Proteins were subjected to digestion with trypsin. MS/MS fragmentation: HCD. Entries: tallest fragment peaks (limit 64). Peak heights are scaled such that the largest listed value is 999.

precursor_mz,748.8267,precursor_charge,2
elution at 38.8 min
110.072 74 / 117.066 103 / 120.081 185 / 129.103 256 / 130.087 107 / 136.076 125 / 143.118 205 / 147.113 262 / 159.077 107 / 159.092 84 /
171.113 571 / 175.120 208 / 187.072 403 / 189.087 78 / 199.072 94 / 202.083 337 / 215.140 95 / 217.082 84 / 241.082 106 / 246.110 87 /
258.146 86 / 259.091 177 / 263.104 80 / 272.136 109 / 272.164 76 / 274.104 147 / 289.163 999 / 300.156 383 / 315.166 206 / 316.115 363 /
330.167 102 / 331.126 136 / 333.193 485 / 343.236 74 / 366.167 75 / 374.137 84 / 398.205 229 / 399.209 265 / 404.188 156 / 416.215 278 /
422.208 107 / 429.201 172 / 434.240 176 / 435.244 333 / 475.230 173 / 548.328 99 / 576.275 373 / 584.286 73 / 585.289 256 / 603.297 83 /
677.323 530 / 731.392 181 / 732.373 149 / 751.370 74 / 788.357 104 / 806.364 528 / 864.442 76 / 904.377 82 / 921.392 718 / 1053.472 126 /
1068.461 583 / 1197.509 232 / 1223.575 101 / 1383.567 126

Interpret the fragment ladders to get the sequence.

Given a precursor m/z of 748.8267 and a charge of 2+, the neutral mass equals 1495.639 Da.

y series, C-terminal end first, starting from the mass of water plus a proton (19.018):
y1 175.120: +156.102 = R
y2 289.163: +114.043 = N
y3 404.188: +115.025 = D
y4 475.230: +71.042 = A
y6 677.323: +202.093 = a mass that would fit A + M, or T + T
y7 806.364: +129.041 = E
y9 1068.461: +262.097 = a mass that would fit D + F, or M + M
y10 1197.509: +129.048 = E
y12 1383.567: +186.058 = a mass that would fit A + D, or E + G
Remaining mass between the last y ion and MH+: 113.08 = L/I

b series, read from the N-terminus, beginning at a proton (1.007):
b2 171.113: +170.106 = a mass that would fit A + V, or G + L/I
b3 300.156: +129.043 = E
b4 429.201: +129.045 = E
b5 576.275: +147.074 = F
b ion 921.392: +345.117 = a gap of unknown composition

Across the two ladders, b 171.113 to the complement of y 1383.567: 57.03 = G
Across the two ladders, b 576.275 to the complement of y 806.364: 115.01 = D
Across the two ladders, b 921.392 to the complement of y 677.323: 101.06 = T
Across the two ladders, b 921.392 to the complement of y 475.230: 101.03 = T

So the match is LGEEFDETTADNR, and its mass works out to 1495.643 Da. The steps do not tell L from I, so the letters chosen there are not shown by the ladders.

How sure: 0.99
Interpreted peaks: 289.163 is y2, 921.392 is b8, 1068.461 is y9, 171.113 is b2, 677.323 is y6, 806.364 is y7, 187.072 is int GE, 300.156 is b3, 576.275 is b5, 316.115 is int GEE, 1197.509 is y10, 175.120 is y1, 143.118 is a2, 120.081 is imm. F, 259.091 is int EE, 475.230 is y4, 429.201 is b4, 404.188 is y3, 1383.567 is y12, 272.136 is y2-NH3, 159.077 is int GE-CO, 241.082 is int EE-H2O, 788.357 is y7-H2O, 904.377 is y8-NH3, 263.104 is int FD, 272.164 is a3